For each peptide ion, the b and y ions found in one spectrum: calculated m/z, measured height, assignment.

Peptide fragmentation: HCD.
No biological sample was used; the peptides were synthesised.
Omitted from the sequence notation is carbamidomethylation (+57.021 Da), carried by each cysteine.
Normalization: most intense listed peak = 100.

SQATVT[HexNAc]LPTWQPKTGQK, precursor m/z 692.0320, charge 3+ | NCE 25
147.113 [4] "y(1)"
216.098 [67] "b(2)"
287.135 [25] "b(3)"
332.193 [3] "y(3)"
388.183 [14] "b(4)"
487.251 [4] "b(5)"
585.817 [34] "y(10)²⁺"
642.359 [9] "y(11)²⁺"
658.388 [29] "y(6)"
786.447 [4] "y(7)"
794.422 [8] "y(12)²⁺"
929.999 [17] "y(15)²⁺"
1170.627 [100] "y(10)"
1283.711 [12] "y(11)"

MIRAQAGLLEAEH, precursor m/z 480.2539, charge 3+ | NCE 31
156.077 [100] "y(1)"
201.120 [2] "b(3)²⁺"
245.132 [2] "b(2)"
285.119 [14] "y(2)"
299.645 [10] "y(5)²⁺"
300.668 [6] "b(5)²⁺"
336.187 [4] "b(6)²⁺"
356.156 [30] "y(3)"
364.697 [6] "b(7)²⁺"
401.233 [3] "b(3)"
421.239 [2] "b(8)²⁺"
472.270 [3] "b(4)"
485.199 [47] "y(4)"
597.815 [13] "y(11)²⁺"
598.283 [58] "y(5)"
600.329 [16] "b(5)"
654.357 [14] "y(12)²⁺"
671.366 [9] "b(6)"
711.367 [13] "y(6)"
728.387 [76] "b(7)"
768.389 [7] "y(7)"
839.426 [4] "y(8)"
841.471 [41] "b(8)"

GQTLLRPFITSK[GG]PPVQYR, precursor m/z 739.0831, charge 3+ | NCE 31
175.119 [3] "y(1)"
186.087 [10] "b(2)"
287.135 [5] "b(3)"
331.685 [4] "y(5)²⁺"
338.182 [2] "y(2)"
380.211 [45] "y(6)²⁺"
400.219 [1] "b(4)"
466.241 [2] "y(3)"
501.280 [5] "y(7)²⁺"
513.808 [1] "b(9)²⁺"
564.332 [2] "b(10)²⁺"
565.309 [1] "y(4)"
662.362 [21] "y(5)"
669.404 [7] "b(6)"
728.917 [2] "b(12)²⁺"
759.415 [100] "y(6)"
851.973 [4] "y(13)²⁺"
908.515 [11] "y(14)²⁺"
913.525 [4] "b(8)"
965.057 [10] "y(15)²⁺"
1001.553 [4] "y(7)"
1015.581 [25] "y(16)²⁺"
1026.609 [9] "b(9)"
1088.585 [5] "y(8)"
1127.657 [7] "b(10)"
1189.632 [4] "y(9)"
1214.689 [9] "b(11)"
1456.827 [7] "b(12)"

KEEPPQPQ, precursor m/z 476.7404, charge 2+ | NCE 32
147.076 [19] "y(1)"
244.129 [100] "y(2)"
258.145 [1] "b(2)"
291.150 [1] "b(5)²⁺"
387.187 [8] "b(3)"
484.240 [12] "b(4)"
566.293 [8] "y(5)"
581.293 [4] "b(5)"
709.352 [25] "b(6)"

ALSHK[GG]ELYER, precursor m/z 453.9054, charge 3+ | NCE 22
175.119 [2] "y(1)"
185.128 [9] "b(2)"
290.658 [1] "y(4)²⁺"
304.162 [3] "y(2)"
390.704 [5] "b(6)²⁺"
447.246 [7] "b(7)²⁺"
467.225 [16] "y(3)"
476.248 [3] "y(6)²⁺"
528.777 [1] "b(8)²⁺"
544.778 [4] "y(7)²⁺"
580.309 [8] "y(4)"
588.294 [100] "y(8)²⁺"
644.836 [15] "y(9)²⁺"
709.352 [4] "y(5)"
780.400 [2] "b(6)"
951.489 [2] "y(6)"

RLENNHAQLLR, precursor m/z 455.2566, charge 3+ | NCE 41
175.119 [98] "y(1)"
270.192 [13] "b(2)"
288.203 [13] "y(2)"
382.694 [9] "b(6)²⁺"
399.235 [28] "b(3)"
401.287 [15] "y(3)"
418.212 [9] "b(7)²⁺"
513.278 [39] "b(4)"
529.346 [37] "y(4)"
600.383 [67] "y(5)"
627.321 [100] "b(5)"

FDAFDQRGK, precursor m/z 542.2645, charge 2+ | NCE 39
147.113 [95] "y(1)"
204.134 [12] "y(2)"
263.103 [76] "b(2)"
334.140 [17] "b(3)"
375.698 [16] "y(6)²⁺"
488.294 [100] "y(4)"
603.321 [49] "y(5)"
750.389 [37] "y(6)"
821.426 [47] "y(7)"
936.453 [35] "y(8)"